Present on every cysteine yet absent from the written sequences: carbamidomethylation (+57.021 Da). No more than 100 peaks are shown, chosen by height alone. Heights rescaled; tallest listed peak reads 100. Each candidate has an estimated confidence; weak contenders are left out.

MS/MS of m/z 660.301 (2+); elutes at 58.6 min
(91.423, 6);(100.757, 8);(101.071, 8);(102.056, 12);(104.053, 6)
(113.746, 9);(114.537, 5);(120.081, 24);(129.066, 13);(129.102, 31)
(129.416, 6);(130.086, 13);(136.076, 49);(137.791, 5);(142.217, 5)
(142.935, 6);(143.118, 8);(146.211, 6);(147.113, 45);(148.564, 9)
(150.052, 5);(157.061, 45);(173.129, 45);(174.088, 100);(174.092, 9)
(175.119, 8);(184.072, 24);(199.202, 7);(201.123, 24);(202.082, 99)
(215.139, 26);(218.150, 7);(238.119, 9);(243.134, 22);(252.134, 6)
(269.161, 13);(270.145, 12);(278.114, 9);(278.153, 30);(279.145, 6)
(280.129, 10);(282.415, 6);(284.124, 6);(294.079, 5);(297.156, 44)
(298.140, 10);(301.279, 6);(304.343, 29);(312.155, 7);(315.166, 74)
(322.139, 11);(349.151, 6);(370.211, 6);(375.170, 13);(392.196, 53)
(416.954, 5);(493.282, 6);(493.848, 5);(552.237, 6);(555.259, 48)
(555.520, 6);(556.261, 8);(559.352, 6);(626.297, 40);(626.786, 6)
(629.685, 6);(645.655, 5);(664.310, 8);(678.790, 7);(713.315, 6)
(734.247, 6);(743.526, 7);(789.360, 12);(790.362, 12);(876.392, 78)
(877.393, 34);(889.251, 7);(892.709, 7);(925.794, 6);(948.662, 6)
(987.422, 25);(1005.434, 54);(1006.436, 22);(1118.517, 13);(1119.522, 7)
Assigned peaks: 147.113 is y1, 278.153 is y2, 392.196 is y3, 555.259 is y4, 626.297 is y5, 789.360 is y6, 876.392 is y7, 1005.434 is y8, 1118.517 is y9, 202.082 is b2, 315.166 is b3, 129.102 is y1-H2O, 130.086 is y1-NH3, 375.170 is y3-NH3, 987.422 is y8-H2O, 184.072 is b2-H2O, 297.156 is b3-H2O, 298.140 is b3-NH3, 174.088 is a2, 173.129 is int. SL-CO, 201.123 is int. SL, 215.139 is int. LE-CO, 243.134 is int. LE, 278.114 is int. YN, 322.139 is int. SYA, 349.151 is int. AYN, 102.056 is E immonium, 104.053 is M immonium, 136.076 is Y immonium, 556.261 is y4 isotope, 790.362 is y6 isotope, 877.393 is y7 isotope, 1006.436 is y8 isotope, 1119.522 is y9 isotope
Plausible peptides: {"NSLESYAYNMK": 0.99}
Mods: none | Matched intensity: 72% | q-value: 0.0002 | Neutral mass: 1318.587 Da

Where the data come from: The protease here was trypsin. Source instrument: Q Exactive.